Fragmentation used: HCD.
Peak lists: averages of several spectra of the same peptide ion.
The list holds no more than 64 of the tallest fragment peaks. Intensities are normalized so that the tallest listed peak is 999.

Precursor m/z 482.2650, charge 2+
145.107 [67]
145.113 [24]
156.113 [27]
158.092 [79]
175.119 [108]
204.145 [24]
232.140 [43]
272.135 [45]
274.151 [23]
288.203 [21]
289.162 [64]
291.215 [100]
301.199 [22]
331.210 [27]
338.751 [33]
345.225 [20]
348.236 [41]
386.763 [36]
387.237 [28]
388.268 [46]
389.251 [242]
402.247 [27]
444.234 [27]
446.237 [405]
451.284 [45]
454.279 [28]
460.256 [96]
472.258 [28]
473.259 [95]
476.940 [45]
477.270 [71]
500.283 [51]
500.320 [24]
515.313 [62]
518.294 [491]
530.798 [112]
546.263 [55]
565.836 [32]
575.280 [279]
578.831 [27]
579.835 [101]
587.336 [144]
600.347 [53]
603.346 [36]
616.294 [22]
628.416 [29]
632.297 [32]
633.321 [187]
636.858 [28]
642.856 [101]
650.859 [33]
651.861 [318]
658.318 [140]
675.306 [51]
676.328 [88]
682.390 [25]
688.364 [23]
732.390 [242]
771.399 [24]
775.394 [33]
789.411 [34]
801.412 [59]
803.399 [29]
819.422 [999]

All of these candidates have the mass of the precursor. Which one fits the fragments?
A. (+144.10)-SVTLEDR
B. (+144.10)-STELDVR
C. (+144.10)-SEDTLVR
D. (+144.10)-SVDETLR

Candidate D: (+144.10)-SVDETLR. b and y ions that find a matching peak: 6 for A, 4 for B, 5 for C and 12 for D.

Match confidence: 0.99
Peaks accounted for: 175.119 [y1+], 288.203 [y2+], 389.251 [y3+], 518.294 [y4+], 633.321 [y5+], 732.390 [y6+], 232.140 [b1+], 331.210 [b2+], 446.237 [b3+], 575.280 [b4+], 676.328 [b5+], 789.411 [b6+], 158.092 [y1-NH3+], 500.283 [y4-H2O+], 616.294 [y5-NH3+], 658.318 [b5-H2O+], 771.399 [b6-H2O+], 204.145 [a1+], 473.259 [prec-H2O++], 145.107 [whole tag]